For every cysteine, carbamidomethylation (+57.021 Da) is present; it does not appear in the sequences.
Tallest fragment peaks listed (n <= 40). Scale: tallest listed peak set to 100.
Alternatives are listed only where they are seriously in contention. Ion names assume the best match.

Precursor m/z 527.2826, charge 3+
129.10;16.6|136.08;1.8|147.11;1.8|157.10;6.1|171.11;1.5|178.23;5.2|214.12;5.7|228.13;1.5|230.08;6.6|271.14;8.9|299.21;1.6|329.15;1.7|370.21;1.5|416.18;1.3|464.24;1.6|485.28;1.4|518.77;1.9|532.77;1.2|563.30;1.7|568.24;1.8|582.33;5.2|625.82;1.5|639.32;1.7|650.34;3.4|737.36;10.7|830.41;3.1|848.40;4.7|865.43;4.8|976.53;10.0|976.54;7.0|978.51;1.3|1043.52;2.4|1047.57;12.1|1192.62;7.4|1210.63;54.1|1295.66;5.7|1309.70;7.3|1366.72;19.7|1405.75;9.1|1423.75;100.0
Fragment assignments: y1 +K at 147.11; y9 at 976.53; y10 +A at 1047.57; y11 +Y at 1210.63; y12 +V at 1309.70; y13 +G at 1366.72; y14 +G at 1423.75; b1 +(+43.01)-L at 157.10; b2 +G at 214.12; b3 +G at 271.14; b4 +V at 370.21; y11-18 at 1192.62; y14-18 at 1405.75; a1 at 129.10; imm(Y) at 136.08
Top candidate: (+43.01)-LGGVYAPRPSTGPHK (medium, 80%)

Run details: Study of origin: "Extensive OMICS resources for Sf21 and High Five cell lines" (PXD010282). Organisms in this study: Spodoptera frugiperda and Trichoplusia ni. Recorded for this sample: strain: High Five; material: cells; extract: tryptic peptides, high pH reversed-phase prefractionated; method: MaxQuant Andromeda peak list, HCD FTMS. The sample was digested using trypsin. Charge deconvolution was applied to those fragments whose charge was readable.